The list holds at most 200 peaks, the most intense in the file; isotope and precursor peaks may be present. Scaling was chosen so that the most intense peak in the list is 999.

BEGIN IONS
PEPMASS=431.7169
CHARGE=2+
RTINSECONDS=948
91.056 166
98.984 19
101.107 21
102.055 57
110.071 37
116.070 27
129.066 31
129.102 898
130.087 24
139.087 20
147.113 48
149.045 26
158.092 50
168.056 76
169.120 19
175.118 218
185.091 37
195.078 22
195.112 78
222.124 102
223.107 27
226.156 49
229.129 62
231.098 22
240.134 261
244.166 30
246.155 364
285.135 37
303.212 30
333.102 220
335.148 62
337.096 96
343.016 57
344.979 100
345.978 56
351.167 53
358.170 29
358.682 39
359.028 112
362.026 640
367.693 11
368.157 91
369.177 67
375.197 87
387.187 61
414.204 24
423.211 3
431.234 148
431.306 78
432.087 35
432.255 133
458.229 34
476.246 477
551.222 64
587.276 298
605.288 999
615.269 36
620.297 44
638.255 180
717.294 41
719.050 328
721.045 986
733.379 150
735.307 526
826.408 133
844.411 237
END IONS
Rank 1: EKETEAR
Certainty: 99%
Modifications: none | Formula: C34H59N11O15 | Matched intensity: 34% | Cleavages seen: 6 of 6 | From protein: Uncharacterized protein (g.27538, A0A1B6GBY5) | Measured neutral mass: 861.419 Da | Order taken from the database: none
Ion assignments: y5 = 605.288, y4 = 476.246, y2 = 246.155, y5-H2O = 587.276, b2-H2O = 240.134, y1 = 175.118, y6 = 733.379, y3 = 375.197, b3-H2O = 369.177, y2-NH3 = 229.129, b3 = 387.187, a1 = 102.055, y1-NH3 = 158.092, y6-NH3 2+ = 358.682, y3-NH3 = 358.170, immonium K = 101.107

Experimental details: Sample conditions: organism: Cuerna striata; material: spermatostyles (pooled from several males); extract: SDS-PAGE gel slice, in-gel tryptic digest; fraction: gel slice 4. The proteins underwent trypsin digestion. These spectra were measured on Orbitrap Fusion Lumos.